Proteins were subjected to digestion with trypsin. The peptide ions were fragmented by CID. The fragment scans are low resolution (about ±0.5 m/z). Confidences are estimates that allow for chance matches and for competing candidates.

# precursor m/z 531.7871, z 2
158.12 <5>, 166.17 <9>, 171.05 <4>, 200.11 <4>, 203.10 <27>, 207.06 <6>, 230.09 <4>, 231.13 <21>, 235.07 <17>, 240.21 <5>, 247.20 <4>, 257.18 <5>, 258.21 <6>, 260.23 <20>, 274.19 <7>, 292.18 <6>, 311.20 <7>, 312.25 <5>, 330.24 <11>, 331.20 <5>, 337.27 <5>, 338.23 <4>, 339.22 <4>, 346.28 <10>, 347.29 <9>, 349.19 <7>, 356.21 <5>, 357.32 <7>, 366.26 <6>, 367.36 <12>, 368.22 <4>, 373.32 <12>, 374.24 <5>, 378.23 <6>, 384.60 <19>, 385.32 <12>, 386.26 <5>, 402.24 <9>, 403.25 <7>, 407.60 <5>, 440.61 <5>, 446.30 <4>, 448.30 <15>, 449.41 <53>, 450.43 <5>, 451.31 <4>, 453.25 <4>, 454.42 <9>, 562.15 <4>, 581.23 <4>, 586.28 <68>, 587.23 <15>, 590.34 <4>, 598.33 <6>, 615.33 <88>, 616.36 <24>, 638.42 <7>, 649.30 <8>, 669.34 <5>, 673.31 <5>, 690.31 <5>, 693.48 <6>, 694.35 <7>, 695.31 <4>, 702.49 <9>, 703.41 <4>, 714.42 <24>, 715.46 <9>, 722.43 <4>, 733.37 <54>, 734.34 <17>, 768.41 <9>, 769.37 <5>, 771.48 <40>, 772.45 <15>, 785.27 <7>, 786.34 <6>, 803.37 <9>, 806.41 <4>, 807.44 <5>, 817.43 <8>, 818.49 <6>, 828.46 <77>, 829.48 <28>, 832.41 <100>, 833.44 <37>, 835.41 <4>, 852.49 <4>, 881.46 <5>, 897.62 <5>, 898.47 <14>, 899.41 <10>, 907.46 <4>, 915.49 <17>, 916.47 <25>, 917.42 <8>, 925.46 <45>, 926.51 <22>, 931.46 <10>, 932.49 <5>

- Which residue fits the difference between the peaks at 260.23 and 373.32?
  Between the peaks lies a gap of 113.09, matching leucine or isoleucine (L/I), for which the residue mass is 113.08.

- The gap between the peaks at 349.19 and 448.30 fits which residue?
  The interval measures 99.11 and matches valine (V), residue mass 99.07.

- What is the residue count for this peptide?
  Residue count: 10.

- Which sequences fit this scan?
  M[Oxidation]SGGVNQLLK
Est. probability: 90%

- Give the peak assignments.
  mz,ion
207.06,a2
235.07,b2
260.23,y2
292.18,b3
349.19,b4
356.21,y3-NH3
373.32,y3
448.30,b5
449.41,y9-H2O^2+
562.15,b6
598.33,y5-NH3
615.33,y5
616.36,y5 M+1
673.31,b7-NH3
690.31,b7
714.42,y6
715.46,y6 M+1
771.48,y7
772.45,y7 M+1
785.27,b8-H2O
803.37,b8
828.46,y8
829.48,y8 M+1
898.47,b9-H2O or y9-NH3
915.49,y9
916.47,b9
917.42,b9 M+1

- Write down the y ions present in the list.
  y2, y3, y5, y6, y7, y8 and y9.